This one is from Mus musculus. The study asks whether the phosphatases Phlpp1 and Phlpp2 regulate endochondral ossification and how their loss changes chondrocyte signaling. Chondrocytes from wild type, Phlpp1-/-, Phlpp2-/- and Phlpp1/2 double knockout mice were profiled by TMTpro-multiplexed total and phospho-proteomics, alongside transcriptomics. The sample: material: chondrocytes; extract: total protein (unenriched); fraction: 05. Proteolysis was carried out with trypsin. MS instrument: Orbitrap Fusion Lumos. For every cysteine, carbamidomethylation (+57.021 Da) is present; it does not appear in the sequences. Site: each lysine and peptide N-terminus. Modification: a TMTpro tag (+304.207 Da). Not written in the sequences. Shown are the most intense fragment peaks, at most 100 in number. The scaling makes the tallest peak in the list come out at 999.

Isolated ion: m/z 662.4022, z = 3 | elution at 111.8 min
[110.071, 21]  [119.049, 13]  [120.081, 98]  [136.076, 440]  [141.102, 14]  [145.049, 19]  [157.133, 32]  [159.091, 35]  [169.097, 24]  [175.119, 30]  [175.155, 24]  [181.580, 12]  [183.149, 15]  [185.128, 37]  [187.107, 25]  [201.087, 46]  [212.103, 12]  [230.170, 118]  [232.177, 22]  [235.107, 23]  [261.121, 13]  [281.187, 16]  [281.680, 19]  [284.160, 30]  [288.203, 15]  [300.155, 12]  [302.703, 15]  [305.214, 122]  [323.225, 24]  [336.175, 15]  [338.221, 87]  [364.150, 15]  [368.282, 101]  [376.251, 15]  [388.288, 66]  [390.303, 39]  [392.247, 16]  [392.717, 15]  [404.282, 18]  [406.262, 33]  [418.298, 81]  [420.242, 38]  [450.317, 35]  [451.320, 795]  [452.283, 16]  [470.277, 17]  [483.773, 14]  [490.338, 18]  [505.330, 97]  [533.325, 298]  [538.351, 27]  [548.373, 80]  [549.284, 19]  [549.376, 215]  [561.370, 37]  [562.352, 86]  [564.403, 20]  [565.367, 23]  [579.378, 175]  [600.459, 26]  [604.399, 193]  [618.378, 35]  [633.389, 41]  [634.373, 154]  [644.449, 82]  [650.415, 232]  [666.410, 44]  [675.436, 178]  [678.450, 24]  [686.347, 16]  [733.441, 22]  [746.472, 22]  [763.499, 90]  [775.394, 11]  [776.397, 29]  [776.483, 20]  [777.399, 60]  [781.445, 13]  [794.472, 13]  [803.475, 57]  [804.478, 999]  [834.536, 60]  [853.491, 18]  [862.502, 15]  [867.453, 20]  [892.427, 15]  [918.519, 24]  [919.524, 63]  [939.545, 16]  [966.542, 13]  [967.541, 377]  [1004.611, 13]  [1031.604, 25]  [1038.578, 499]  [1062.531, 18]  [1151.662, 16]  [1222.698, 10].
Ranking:
1. TVVAEYAIALAQK, probability 99%
PTMs: only the fixed ones; Elemental formula: C79[13C]14H155N17[15N]4O25; Monoisotopic mass: 1984.1854 Da; Intensity explained: 64%; Order not fixed by the main ion series: none
Fragment annotation: 804.478 -> b(5) | 451.320 -> y(1) | 1038.578 -> b(7) | 136.076 -> imm Y | 967.541 -> b(6) | 650.415 -> y(3) | 604.399 -> b(3) | 675.436 -> b(4) | 579.378 -> y(2) | 305.214 -> tag ion | 505.330 -> b(2) | 763.499 -> y(4) | 562.352 -> y(2)-NH3 | 834.536 -> y(5) | 201.087 -> internal-AE | 633.389 -> y(3)-NH3 | 185.128 -> internal-AI | 561.370 -> y(2)-H2O | 406.262 -> b(1) | 157.133 -> internal-AI-CO | 235.107 -> internal-YA | 746.472 -> y(4)-NH3 | 776.483 -> a(5) | 281.680 -> y(2)-NH3^2+ | 939.545 -> a(6) | 1151.662 -> b(8) | 364.150 -> internal-AEY | 300.155 -> internal-VAE | 1222.698 -> b(9)